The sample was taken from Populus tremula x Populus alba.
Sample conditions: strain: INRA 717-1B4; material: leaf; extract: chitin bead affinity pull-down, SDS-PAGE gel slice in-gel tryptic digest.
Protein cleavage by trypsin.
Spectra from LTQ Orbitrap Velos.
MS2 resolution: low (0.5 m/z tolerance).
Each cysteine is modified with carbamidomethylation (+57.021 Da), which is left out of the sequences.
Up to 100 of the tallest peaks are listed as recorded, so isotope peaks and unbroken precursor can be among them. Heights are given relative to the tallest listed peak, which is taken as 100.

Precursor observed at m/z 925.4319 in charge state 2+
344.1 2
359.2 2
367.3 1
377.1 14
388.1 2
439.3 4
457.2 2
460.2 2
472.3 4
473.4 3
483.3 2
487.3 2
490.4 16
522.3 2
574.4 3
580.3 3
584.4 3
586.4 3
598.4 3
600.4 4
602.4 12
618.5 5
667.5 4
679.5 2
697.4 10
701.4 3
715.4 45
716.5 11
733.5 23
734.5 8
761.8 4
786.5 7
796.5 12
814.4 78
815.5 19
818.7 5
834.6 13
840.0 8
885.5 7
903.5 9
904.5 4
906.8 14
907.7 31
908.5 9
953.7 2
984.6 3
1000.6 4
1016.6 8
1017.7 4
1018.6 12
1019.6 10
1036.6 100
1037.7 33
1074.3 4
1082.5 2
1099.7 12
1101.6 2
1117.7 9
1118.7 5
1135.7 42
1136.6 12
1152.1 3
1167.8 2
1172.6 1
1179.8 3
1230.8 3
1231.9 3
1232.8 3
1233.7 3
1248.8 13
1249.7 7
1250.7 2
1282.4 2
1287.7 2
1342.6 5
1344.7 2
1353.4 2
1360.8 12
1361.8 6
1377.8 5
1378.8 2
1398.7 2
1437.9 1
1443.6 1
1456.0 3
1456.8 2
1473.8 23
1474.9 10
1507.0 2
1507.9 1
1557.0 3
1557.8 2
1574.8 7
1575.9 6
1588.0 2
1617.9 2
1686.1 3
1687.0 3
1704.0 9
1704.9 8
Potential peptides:
- DVEEELVDSTDQLTEK (firm, 99%)
PTMs: none
Chemical formula: C76H124N18O35
Precursor mass error: +0.9 ppm
Matched intensity: 75%
Backbone bonds with an ion: 13 of 15
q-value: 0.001
Identified fragments: 344.1: b3; 377.1: y3; 472.3: y4-H2O; 490.4: y4; 574.4: a5; 584.4: b5-H2O; 600.4: y5-H2O; 602.4: b5; 618.5: y5; 697.4: b6-H2O; 715.4: b6; 733.5: y6; 734.5: y6 isotope; 786.5: a7; 796.5: b7-H2O; 814.4: b7; 815.5: b7 isotope; 818.7: y14++; 834.6: y7; 903.5: y8-H2O; 1016.6: b9; 1017.7: b9 isotope; 1018.6: y9-H2O; 1036.6: y9; 1037.7: y9 isotope; 1099.7: b10-H2O; 1117.7: b10 or y10-H2O; 1135.7: y10; 1136.6: y10 isotope; 1230.8: y11-H2O; 1231.9: y11-H2O isotope; 1248.8: y11; 1249.7: y11 isotope; 1342.6: b12-H2O; 1360.8: b12 or y12-NH3; 1377.8: y12; 1378.8: y12 isotope; 1473.8: b13; 1474.9: b13 isotope; 1574.8: b14; 1575.9: b14 isotope; 1617.9: y14-H2O; 1687.0: b15-NH3; 1704.0: b15; 1704.9: b15 isotope